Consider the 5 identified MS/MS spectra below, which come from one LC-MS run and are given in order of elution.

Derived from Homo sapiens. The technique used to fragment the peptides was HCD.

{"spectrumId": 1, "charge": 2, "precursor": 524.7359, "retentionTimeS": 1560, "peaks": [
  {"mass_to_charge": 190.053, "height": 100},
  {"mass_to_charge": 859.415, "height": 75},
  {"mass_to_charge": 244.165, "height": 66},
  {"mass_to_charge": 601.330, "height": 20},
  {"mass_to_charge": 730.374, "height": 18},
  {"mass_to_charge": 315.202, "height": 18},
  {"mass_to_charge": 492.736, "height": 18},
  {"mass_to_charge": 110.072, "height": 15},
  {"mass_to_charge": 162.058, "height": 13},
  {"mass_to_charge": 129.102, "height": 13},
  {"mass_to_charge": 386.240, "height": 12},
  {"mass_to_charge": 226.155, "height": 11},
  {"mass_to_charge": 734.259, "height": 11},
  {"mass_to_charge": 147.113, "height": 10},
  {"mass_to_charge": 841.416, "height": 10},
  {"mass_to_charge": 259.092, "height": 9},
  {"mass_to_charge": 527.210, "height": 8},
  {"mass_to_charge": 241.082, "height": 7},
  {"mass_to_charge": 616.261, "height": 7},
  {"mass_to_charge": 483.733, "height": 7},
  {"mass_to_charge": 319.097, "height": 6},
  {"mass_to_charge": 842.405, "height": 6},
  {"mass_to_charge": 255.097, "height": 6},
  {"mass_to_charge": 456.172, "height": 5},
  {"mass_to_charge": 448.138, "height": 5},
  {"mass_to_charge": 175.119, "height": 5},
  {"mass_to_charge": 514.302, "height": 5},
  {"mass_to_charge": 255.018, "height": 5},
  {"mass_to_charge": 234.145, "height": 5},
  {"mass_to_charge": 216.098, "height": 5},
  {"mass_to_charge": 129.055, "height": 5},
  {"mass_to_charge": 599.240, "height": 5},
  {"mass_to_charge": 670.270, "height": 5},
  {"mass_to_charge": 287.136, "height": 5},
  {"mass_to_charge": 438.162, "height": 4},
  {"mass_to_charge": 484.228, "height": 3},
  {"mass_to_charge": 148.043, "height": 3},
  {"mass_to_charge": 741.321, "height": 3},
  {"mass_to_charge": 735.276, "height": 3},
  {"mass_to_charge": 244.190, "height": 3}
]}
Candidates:
#1 (+42.01)-M(+15.99)EESQAAPK, 99%
Fragment assignments: 190.05 is b1, 859.42 is y8, 244.17 is y2, 601.33 is y6, 730.37 is y7, 315.20 is y3, 492.74 is precursor-CH4SO 2+, 162.06 is a1, 129.10 is y1-H2O, 386.24 is y4, 226.16 is y2-H2O, 734.26 is b6, 147.11 is y1, 259.09 is internal EE, 241.08 is internal EE-H2O, 319.10 is b2, 255.10 is b2-CH4SO, 448.14 is b3, 514.30 is y5, 216.10 is internal SQ, 670.27 is b6-CH4SO, 287.14 is internal SQA

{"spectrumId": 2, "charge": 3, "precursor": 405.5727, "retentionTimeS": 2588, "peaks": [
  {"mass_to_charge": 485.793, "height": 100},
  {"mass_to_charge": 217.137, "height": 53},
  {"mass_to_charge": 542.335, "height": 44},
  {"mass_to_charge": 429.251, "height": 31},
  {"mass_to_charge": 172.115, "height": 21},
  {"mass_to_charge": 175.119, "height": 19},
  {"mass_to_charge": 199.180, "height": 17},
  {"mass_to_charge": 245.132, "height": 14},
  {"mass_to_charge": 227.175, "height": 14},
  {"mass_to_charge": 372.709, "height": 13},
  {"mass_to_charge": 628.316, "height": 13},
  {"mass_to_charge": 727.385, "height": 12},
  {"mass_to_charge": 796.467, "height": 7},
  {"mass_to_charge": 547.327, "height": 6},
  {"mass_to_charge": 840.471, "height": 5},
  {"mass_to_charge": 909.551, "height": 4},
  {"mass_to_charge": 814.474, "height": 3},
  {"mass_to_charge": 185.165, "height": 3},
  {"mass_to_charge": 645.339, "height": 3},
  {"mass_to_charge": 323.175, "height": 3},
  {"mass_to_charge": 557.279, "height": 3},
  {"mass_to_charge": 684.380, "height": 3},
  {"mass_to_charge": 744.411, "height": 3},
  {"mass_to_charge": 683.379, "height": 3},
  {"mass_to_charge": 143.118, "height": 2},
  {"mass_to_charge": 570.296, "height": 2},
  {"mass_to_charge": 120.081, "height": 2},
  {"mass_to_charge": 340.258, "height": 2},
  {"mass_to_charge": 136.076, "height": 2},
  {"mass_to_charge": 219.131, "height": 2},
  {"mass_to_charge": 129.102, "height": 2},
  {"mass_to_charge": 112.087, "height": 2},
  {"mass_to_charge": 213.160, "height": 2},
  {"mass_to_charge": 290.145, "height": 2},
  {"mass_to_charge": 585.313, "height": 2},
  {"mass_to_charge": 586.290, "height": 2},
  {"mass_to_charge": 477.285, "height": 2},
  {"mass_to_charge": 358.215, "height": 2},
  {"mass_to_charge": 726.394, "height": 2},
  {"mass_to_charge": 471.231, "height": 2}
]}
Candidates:
#1 MLLLVAQRDR, 99%
Fragment assignments: 485.79 is y8 2+, 217.14 is a2, 542.34 is y9 2+, 429.25 is y7 2+, 175.12 is y1, 199.18 is internal LL-CO, 245.13 is b2, 227.18 is internal LL, 372.71 is y6 2+, 628.32 is y5-NH3, 727.39 is y6-NH3, 840.47 is y7-NH3, 185.17 is internal LV-CO, 645.34 is y5, 323.18 is y5 2+, 557.28 is y4-NH3, 744.41 is y6, 340.26 is internal LLL, 112.09 is Imm-R-NH3, 213.16 is internal LV, 290.15 is y2, 358.22 is b3, 726.39 is y6-H2O, 471.23 is internal AQRD

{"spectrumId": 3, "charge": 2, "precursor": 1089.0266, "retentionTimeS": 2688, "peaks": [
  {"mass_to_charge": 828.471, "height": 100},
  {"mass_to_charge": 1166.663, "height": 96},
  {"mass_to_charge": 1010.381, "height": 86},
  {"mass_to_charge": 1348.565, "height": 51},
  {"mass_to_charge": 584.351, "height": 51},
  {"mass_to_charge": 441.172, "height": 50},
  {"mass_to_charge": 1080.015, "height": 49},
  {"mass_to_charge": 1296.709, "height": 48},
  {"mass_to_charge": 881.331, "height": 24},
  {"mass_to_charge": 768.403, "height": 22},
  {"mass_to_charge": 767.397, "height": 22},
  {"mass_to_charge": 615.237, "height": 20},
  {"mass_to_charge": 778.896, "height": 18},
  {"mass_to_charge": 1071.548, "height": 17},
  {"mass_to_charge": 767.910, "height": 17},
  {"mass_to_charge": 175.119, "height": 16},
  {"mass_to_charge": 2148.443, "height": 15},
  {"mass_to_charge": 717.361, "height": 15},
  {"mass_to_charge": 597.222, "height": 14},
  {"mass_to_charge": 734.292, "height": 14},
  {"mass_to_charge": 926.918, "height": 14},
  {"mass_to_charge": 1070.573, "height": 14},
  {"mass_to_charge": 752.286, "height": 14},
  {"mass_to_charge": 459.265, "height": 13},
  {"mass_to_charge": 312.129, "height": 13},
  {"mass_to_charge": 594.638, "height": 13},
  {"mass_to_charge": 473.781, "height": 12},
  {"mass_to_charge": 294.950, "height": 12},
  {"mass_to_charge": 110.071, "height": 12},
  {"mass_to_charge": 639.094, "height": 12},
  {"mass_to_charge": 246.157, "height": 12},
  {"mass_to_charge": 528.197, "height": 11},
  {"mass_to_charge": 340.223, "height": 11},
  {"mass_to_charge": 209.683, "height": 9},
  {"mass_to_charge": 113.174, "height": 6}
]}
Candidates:
#1 SSHESSHEEPLQPFPQLAR selected as M+1, 90%
Fragment assignments: 828.47 is y7, 1166.66 is y10, 1010.38 is b9, 1348.57 is b12, 584.35 is y5, 441.17 is b4, 1080.02 is precursor-NH3 2+, 881.33 is b8, 615.24 is b6, 175.12 is y1, 597.22 is b6-H2O, 734.29 is b7-H2O, 752.29 is b7, 312.13 is b3, 110.07 is Imm-H, 246.16 is y2, 528.20 is b5

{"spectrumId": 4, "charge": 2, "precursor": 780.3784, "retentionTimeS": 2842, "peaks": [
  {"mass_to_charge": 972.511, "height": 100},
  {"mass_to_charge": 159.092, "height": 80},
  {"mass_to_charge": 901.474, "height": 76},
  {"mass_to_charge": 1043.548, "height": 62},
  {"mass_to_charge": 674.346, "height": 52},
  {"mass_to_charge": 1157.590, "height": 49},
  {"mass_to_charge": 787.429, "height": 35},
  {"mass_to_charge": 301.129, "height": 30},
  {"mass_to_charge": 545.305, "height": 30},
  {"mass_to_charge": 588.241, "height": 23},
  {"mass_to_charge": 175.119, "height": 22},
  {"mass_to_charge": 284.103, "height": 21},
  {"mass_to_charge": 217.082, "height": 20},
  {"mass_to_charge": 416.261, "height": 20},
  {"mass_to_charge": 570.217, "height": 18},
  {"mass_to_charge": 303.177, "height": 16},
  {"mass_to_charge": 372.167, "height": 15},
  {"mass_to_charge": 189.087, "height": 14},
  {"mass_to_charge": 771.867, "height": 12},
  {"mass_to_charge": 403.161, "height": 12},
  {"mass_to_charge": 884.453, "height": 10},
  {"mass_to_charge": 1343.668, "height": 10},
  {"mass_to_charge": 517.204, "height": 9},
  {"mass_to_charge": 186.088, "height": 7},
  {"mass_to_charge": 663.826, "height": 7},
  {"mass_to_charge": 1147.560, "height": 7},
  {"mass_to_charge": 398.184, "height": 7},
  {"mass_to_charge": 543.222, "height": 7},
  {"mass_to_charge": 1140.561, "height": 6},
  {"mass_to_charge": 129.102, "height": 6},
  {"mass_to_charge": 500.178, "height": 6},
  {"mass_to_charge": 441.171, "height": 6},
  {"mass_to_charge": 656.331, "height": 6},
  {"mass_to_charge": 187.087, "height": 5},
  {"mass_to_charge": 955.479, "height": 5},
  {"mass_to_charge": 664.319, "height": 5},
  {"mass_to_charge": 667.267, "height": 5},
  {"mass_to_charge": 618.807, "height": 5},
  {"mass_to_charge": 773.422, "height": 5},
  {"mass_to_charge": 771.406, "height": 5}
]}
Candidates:
#1 SEWNAANLEELQR, 99%
Fragment assignments: 972.51 is y8, 159.09 is Imm-W, 901.47 is y7, 1043.55 is y9, 674.35 is y5, 1157.59 is y10, 787.43 is y6, 301.13 is internal WN, 545.31 is y4, 588.24 is b5, 175.12 is y1, 217.08 is b2, 416.26 is y3, 303.18 is y2, 372.17 is internal WNA, 189.09 is a2, 771.87 is precursor-NH3 2+, 403.16 is b3, 884.45 is y7-NH3, 1343.67 is y11, 517.20 is b4, 186.09 is internal NA, 663.83 is y11-NH3 2+, 1140.56 is y10-NH3, 500.18 is b4-NH3, 656.33 is y5-H2O, 955.48 is y8-NH3

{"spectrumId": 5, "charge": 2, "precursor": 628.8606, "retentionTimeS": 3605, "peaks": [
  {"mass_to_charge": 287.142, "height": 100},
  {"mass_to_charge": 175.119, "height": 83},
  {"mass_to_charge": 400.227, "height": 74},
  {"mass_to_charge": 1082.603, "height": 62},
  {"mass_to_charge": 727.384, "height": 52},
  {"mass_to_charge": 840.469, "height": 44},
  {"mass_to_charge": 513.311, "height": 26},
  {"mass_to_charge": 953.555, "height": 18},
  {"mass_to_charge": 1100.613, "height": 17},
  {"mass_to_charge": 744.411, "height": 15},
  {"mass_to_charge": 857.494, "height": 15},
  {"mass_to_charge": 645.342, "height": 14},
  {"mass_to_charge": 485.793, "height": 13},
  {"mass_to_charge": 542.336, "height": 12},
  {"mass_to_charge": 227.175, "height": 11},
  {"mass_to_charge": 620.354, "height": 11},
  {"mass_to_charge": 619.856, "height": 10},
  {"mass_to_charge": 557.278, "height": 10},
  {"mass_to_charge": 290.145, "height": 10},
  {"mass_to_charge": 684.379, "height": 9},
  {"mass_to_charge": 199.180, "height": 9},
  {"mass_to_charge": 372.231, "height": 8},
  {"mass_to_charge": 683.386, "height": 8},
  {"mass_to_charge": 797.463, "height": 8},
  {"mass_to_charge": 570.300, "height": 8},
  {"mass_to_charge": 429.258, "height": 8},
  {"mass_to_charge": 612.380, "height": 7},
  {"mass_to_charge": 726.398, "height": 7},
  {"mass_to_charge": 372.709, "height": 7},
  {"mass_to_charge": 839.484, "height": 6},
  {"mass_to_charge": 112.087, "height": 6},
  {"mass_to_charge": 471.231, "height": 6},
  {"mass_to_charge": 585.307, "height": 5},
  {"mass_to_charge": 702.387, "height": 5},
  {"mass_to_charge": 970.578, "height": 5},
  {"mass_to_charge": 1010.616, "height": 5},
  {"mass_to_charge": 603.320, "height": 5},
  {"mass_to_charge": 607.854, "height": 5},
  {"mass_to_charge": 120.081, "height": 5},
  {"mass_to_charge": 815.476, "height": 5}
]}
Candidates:
#1 (+42.01)-MLLLVAQRDR, 99%
Fragment assignments: 287.14 is b2, 175.12 is y1, 400.23 is b3, 1082.60 is b9, 727.38 is y6-NH3, 840.47 is y7-NH3, 513.31 is b4, 953.56 is y8-NH3, 744.41 is y6, 857.49 is y7, 645.34 is y5, 485.79 is y8 2+, 542.34 is y9 2+, 227.18 is internal LL, 620.35 is precursor-NH3 2+, 619.86 is precursor-H2O 2+, 557.28 is y4-NH3, 290.15 is y2, 199.18 is internal LL-CO, 372.23 is a3, 612.38 is b5, 726.40 is y6-H2O, 372.71 is y6 2+, 839.48 is y7-H2O, 112.09 is Imm-R-NH3, 471.23 is internal AQRD, 970.58 is y8